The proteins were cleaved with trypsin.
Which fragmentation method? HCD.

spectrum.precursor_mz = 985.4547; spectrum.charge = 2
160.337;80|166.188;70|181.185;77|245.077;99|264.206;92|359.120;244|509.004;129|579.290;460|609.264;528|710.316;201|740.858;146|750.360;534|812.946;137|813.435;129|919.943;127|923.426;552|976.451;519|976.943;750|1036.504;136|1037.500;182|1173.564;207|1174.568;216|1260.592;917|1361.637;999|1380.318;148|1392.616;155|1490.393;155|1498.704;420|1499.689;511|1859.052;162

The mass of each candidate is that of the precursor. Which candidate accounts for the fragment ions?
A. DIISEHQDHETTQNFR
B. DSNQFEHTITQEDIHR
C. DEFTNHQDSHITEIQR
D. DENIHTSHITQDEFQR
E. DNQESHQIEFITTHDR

D.

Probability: 0.99
Labelled peaks: 579.290: y4, 923.426: y7, 1036.504: y8, 1173.564: y9, 1260.592: y10, 1361.637: y11, 1498.704: y12, 245.077: b2, 359.120: b3, 609.264: b5, 710.316: b6, 740.858: y12-H2O^2, 976.451: precursor-H2O^2, 976.943: precursor-NH3^2, 1174.568: y9+i